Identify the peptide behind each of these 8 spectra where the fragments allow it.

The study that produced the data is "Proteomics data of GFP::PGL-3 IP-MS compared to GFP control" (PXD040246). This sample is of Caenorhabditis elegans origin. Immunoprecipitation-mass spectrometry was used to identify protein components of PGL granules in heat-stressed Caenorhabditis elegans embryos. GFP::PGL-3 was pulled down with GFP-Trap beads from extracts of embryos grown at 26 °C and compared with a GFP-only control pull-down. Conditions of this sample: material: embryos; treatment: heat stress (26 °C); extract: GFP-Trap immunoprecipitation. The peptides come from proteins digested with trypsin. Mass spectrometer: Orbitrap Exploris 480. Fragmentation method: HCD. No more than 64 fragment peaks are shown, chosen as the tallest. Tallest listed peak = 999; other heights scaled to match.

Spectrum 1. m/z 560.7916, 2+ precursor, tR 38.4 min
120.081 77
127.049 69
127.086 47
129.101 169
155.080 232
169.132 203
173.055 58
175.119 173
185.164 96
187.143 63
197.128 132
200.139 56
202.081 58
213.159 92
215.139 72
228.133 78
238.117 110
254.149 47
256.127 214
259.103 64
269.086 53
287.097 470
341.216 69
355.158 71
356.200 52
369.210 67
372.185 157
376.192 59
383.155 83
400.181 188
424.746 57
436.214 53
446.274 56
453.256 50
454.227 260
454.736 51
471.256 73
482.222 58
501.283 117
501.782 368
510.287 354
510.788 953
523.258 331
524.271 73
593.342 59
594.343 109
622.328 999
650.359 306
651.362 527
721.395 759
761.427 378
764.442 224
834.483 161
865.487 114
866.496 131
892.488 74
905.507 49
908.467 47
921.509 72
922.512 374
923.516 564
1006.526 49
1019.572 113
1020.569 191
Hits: {"N(+0.98)GNLVVFNSR": "likely, 75%", "NGN(+0.98)LVVFNSR": "unlikely, 10%"}
The fragments leave the site open.
What each peak is for the leading candidate:
120.081 77 F immonium
127.049 69 ?
127.086 47 ?
129.101 169 ?
155.080 232 ?
169.132 203 ?
173.055 58 b2
175.119 173 y1
185.164 96 ?
187.143 63 ?
197.128 132 ?
200.139 56 ?
202.081 58 ?
213.159 92 ?
215.139 72 ?
228.133 78 ?
238.117 110 ?
254.149 47 ?
256.127 214 ?
259.103 64 a3
269.086 53 b3-H2O
287.097 470 b3
341.216 69 ?
355.158 71 ?
356.200 52 ?
369.210 67 ?
372.185 157 a4
376.192 59 y3
383.155 83 b4-NH3
400.181 188 b4
424.746 57 ?
436.214 53 ?
446.274 56 ?
453.256 50 ?
454.227 260 ?
454.736 51 ?
471.256 73 ?
482.222 58 b5-NH3
501.283 117 ?
501.782 368 ?
510.287 354 ?
510.788 953 ?
523.258 331 y4
524.271 73 ?
593.342 59 ?
594.343 109 ?
622.328 999 y5
650.359 306 ?
651.362 527 ?
721.395 759 y6
761.427 378 ?
764.442 224 ?
834.483 161 y7
865.487 114 ?
866.496 131 ?
892.488 74 ?
905.507 49 ?
908.467 47 ?
921.509 72 ?
922.512 374 ?
923.516 564 ?
1006.526 49 ?
1019.572 113 ?
1020.569 191 ?

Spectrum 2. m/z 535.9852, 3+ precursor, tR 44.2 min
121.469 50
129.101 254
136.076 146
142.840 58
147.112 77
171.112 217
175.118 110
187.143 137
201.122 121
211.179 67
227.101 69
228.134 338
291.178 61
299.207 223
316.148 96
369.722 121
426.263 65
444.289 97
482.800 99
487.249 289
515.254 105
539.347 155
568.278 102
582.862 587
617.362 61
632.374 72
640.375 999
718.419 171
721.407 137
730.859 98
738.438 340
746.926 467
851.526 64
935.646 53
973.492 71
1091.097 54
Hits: {"LGGVN(+0.98)SILLPNVRPR": "confident, 99%"}
What each peak is:
121.469 50 ?
129.101 254 ?
136.076 146 ?
142.840 58 ?
147.112 77 ?
171.112 217 b2
175.118 110 y1
187.143 137 ?
201.122 121 int. SI
211.179 67 ?
227.101 69 ?
228.134 338 b3
291.178 61 ?
299.207 223 ?
316.148 96 int. N(+0.98)SI
369.722 121 y6++
426.263 65 y7++
444.289 97 ?
482.800 99 y8++
487.249 289 ?
515.254 105 ?
539.347 155 y9++
568.278 102 ?
582.862 587 y10++
617.362 61 ?
632.374 72 ?
640.375 999 y11++
718.419 171 y13++
721.407 137 y6-NH3
730.859 98 ?
738.438 340 y6
746.926 467 y14++
851.526 64 ?
935.646 53 ?
973.492 71 ?
1091.097 54 ?

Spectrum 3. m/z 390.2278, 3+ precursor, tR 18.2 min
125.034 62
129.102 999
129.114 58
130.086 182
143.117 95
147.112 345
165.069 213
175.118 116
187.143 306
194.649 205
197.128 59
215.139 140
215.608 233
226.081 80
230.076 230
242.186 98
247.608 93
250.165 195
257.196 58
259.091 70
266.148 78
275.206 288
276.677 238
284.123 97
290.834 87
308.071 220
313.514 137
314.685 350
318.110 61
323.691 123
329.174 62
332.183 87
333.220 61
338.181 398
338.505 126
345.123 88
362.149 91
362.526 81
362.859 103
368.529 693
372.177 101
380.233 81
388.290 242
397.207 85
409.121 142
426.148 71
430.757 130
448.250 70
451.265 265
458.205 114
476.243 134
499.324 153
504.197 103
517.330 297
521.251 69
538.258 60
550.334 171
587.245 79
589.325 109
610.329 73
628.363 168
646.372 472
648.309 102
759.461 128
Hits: {"KKNQFLFNK at M+2": "unlikely, 30%", "EVPPVEIEKK at M+1": "unlikely, 10%"}
The evidence is split between these peptides.
What each peak is for the leading candidate:
125.034 62 ?
129.102 999 b2++
129.114 58 ?
130.086 182 y1-NH3
143.117 95 ?
147.112 345 y1
165.069 213 ?
175.118 116 ?
187.143 306 ?
194.649 205 ?
197.128 59 ?
215.139 140 ?
215.608 233 ?
226.081 80 ?
230.076 230 ?
242.186 98 ?
247.608 93 ?
250.165 195 ?
257.196 58 b2
259.091 70 ?
266.148 78 ?
275.206 288 ?
276.677 238 ?
284.123 97 ?
290.834 87 ?
308.071 220 ?
313.514 137 ?
314.685 350 b5-H2O++
318.110 61 ?
323.691 123 b5++
329.174 62 ?
332.183 87 ?
333.220 61 ?
338.181 398 ?
338.505 126 ?
345.123 88 ?
362.149 91 ?
362.526 81 ?
362.859 103 ?
368.529 693 ?
372.177 101 ?
380.233 81 b6++
388.290 242 ?
397.207 85 ?
409.121 142 ?
426.148 71 ?
430.757 130 ?
448.250 70 ?
451.265 265 ?
458.205 114 ?
476.243 134 ?
499.324 153 ?
504.197 103 ?
517.330 297 ?
521.251 69 ?
538.258 60 ?
550.334 171 ?
587.245 79 ?
589.325 109 ?
610.329 73 ?
628.363 168 b5-H2O
646.372 472 b5
648.309 102 ?
759.461 128 b6

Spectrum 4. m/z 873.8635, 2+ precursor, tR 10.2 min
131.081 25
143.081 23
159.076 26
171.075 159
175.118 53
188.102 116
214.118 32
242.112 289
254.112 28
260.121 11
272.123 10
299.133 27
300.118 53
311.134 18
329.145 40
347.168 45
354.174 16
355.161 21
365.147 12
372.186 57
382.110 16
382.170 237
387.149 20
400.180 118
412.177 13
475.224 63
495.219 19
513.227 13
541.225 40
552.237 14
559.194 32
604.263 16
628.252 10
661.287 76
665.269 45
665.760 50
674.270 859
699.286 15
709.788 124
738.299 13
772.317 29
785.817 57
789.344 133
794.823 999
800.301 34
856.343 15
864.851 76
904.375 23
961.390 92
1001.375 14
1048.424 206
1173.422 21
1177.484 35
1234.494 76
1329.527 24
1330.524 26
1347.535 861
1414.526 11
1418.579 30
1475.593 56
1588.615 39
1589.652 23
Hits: {"GTP(+15.99)GAP(+15.99)GESGDQGEQGDR": "probable, 90%"}
What each peak is:
131.081 25 a2
143.081 23 int. P(+15.99)G-CO
159.076 26 b2
171.075 159 int. P(+15.99)G
175.118 53 y1
188.102 116 ?
214.118 32 ?
242.112 289 int. P(+15.99)GA
254.112 28 b3-H2O
260.121 11 ?
272.123 10 b3
299.133 27 int. GAP(+15.99)G
300.118 53 int. P(+15.99)GE
311.134 18 b4-H2O
329.145 40 b4
347.168 45 y3
354.174 16 ?
355.161 21 int. P(+15.99)GAP(+15.99)
365.147 12 ?
372.186 57 a5
382.110 16 ?
382.170 237 b5-H2O
387.149 20 int. P(+15.99)GES
400.180 118 b5
412.177 13 ?
475.224 63 y4
495.219 19 b6-H2O
513.227 13 b6
541.225 40 int. P(+15.99)GAP(+15.99)GE
552.237 14 b7-H2O
559.194 32 int. P(+15.99)GESGD
604.263 16 y5
628.252 10 ?
661.287 76 y6
665.269 45 y13-H2O++
665.760 50 y13-NH3++
674.270 859 y13++
699.286 15 b8
709.788 124 y14++
738.299 13 y15++
772.317 29 y7-NH3
785.817 57 y16-H2O++
789.344 133 y7
794.823 999 y16++
800.301 34 ?
856.343 15 ?
864.851 76 p-H2O++
904.375 23 y8
961.390 92 y9
1001.375 14 ?
1048.424 206 y10
1173.422 21 ?
1177.484 35 ?
1234.494 76 y12
1329.527 24 y13-H2O
1330.524 26 y13-H2O M+1
1347.535 861 y13
1414.526 11 ?
1418.579 30 y14
1475.593 56 y15
1588.615 39 ?
1589.652 23 ?

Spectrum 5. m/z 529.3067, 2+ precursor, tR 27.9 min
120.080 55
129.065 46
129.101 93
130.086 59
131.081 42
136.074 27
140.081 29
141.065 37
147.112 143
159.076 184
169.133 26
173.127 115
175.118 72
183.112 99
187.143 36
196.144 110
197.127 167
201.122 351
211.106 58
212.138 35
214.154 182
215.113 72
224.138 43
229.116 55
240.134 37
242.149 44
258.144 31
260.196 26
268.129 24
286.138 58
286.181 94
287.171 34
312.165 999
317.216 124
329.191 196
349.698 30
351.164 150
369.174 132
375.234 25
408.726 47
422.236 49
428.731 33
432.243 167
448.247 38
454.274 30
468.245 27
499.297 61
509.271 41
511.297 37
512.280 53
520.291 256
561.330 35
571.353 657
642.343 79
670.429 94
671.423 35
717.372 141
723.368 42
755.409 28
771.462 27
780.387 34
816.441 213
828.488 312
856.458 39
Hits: {"EVGTVPVTVR at M+1": "confident, 99%"}
What each peak is:
120.080 55 ?
129.065 46 ?
129.101 93 ?
130.086 59 ?
131.081 42 ?
136.074 27 ?
140.081 29 ?
141.065 37 ?
147.112 143 ?
159.076 184 ?
169.133 26 ?
173.127 115 ?
175.118 72 y1
183.112 99 ?
187.143 36 ?
196.144 110 ?
197.127 167 ?
201.122 351 a2
211.106 58 b2-H2O
212.138 35 ?
214.154 182 ?
215.113 72 ?
224.138 43 ?
229.116 55 b2
240.134 37 ?
242.149 44 ?
258.144 31 a3
260.196 26 ?
268.129 24 b3-H2O
286.138 58 b3
286.181 94 y5++
287.171 34 ?
312.165 999 ?
317.216 124 ?
329.191 196 ?
349.698 30 ?
351.164 150 ?
369.174 132 b4-H2O
375.234 25 y3
408.726 47 ?
422.236 49 ?
428.731 33 ?
432.243 167 ?
448.247 38 ?
454.274 30 ?
468.245 27 b5-H2O
499.297 61 ?
509.271 41 ?
511.297 37 ?
512.280 53 ?
520.291 256 p-NH3++
561.330 35 ?
571.353 657 y5
642.343 79 ?
670.429 94 ?
671.423 35 ?
717.372 141 ?
723.368 42 ?
755.409 28 ?
771.462 27 y7
780.387 34 ?
816.441 213 ?
828.488 312 y8
856.458 39 ?

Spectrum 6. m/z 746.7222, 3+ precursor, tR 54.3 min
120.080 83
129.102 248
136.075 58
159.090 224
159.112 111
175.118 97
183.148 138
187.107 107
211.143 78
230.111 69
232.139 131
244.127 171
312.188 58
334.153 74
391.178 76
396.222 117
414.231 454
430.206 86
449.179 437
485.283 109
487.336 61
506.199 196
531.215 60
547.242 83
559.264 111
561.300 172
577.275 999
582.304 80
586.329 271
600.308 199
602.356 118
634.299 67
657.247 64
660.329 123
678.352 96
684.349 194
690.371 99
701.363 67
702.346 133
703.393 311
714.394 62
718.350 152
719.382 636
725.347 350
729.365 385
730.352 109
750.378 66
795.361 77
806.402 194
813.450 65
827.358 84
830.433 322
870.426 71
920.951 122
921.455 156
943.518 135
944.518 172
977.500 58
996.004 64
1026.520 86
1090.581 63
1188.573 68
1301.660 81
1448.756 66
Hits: {"VSPLTQYFLDEDNLDAIKR at M+1": "probable, 90%"}
What each peak is:
120.080 83 F immonium
129.102 248 ?
136.075 58 Y immonium
159.090 224 ?
159.112 111 a2
175.118 97 y1
183.148 138 ?
187.107 107 b2
211.143 78 ?
230.111 69 ?
232.139 131 ?
244.127 171 ?
312.188 58 ?
334.153 74 ?
391.178 76 ?
396.222 117 ?
414.231 454 ?
430.206 86 ?
449.179 437 ?
485.283 109 ?
487.336 61 y4
506.199 196 ?
531.215 60 ?
547.242 83 ?
559.264 111 ?
561.300 172 ?
577.275 999 ?
582.304 80 ?
586.329 271 ?
600.308 199 ?
602.356 118 y5
634.299 67 ?
657.247 64 ?
660.329 123 ?
678.352 96 ?
684.349 194 y17+++
690.371 99 ?
701.363 67 ?
702.346 133 ?
703.393 311 ?
714.394 62 ?
718.350 152 ?
719.382 636 ?
725.347 350 ?
729.365 385 ?
730.352 109 ?
750.378 66 ?
795.361 77 ?
806.402 194 y13++
813.450 65 ?
827.358 84 ?
830.433 322 ?
870.426 71 y14++
920.951 122 y15++
921.455 156 y15++ M+1
943.518 135 ?
944.518 172 y8
977.500 58 y16++
996.004 64 ?
1026.520 86 ?
1090.581 63 ?
1188.573 68 y10
1301.660 81 y11
1448.756 66 y12

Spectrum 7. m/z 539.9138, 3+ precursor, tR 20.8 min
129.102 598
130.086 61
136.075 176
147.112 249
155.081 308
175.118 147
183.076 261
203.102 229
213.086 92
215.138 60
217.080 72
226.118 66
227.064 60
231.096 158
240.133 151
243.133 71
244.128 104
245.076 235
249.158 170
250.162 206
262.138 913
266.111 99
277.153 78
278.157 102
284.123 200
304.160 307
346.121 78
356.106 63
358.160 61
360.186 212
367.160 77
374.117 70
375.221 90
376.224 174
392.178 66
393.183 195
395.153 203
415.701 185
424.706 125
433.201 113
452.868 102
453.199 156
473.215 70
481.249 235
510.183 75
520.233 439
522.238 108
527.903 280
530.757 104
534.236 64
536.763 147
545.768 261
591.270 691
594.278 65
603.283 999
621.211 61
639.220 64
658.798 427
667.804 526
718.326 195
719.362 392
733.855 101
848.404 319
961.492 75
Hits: {"(-18.01)-EATEDEIEKASEER": "likely, 75%"}
What each peak is:
129.102 598 ?
130.086 61 ?
136.075 176 ?
147.112 249 ?
155.081 308 a2
175.118 147 y1
183.076 261 b2
203.102 229 int. TE-CO
213.086 92 int. TE-H2O
215.138 60 int. EI-CO
217.080 72 int. SE
226.118 66 ?
227.064 60 int. ED-H2O
231.096 158 int. TE
240.133 151 ?
243.133 71 int. EI
244.128 104 ?
245.076 235 int. ED
249.158 170 ?
250.162 206 ?
262.138 913 ?
266.111 99 b3-H2O
277.153 78 ?
278.157 102 ?
284.123 200 b3
304.160 307 y2
346.121 78 int. TED
356.106 63 int. EDE-H2O
358.160 61 int. DEI
360.186 212 y6++
367.160 77 ?
374.117 70 int. EDE
375.221 90 ?
376.224 174 ?
392.178 66 ?
393.183 195 ?
395.153 203 b4-H2O
415.701 185 y7-H2O++
424.706 125 y7++
433.201 113 y3
452.868 102 ?
453.199 156 ?
473.215 70 ?
481.249 235 y8++
510.183 75 b5-H2O
520.233 439 y4
522.238 108 ?
527.903 280 ?
530.757 104 ?
534.236 64 p-NH3+++
536.763 147 y9-H2O++
545.768 261 y9++
591.270 691 y5
594.278 65 y10-H2O++
603.283 999 y10++
621.211 61 ?
639.220 64 b6-H2O
658.798 427 y11-H2O++
667.804 526 y11++
718.326 195 y12++
719.362 392 y6
733.855 101 ?
848.404 319 y7
961.492 75 y8

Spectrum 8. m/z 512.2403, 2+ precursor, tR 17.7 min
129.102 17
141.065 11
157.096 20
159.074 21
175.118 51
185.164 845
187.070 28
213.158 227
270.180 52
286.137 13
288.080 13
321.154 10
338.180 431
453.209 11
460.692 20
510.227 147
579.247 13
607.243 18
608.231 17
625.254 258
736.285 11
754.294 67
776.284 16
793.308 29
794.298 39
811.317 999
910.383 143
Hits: {"LVGEN(+0.98)GDYR": "confident, 99%"}
What each peak is:
129.102 17 int. VG-CO
141.065 11 ?
157.096 20 int. VG
159.074 21 int. GE-CO
175.118 51 y1
185.164 845 a2
187.070 28 int. GE
213.158 227 b2
270.180 52 b3
286.137 13 int. VGE
288.080 13 int. N(+0.98)GD
321.154 10 y2-NH3
338.180 431 y2
453.209 11 y3
460.692 20 ?
510.227 147 y4
579.247 13 ?
607.243 18 y5-H2O
608.231 17 y5-NH3
625.254 258 y5
736.285 11 y6-H2O
754.294 67 y6
776.284 16 ?
793.308 29 y7-H2O
794.298 39 y7-NH3
811.317 999 y7
910.383 143 y8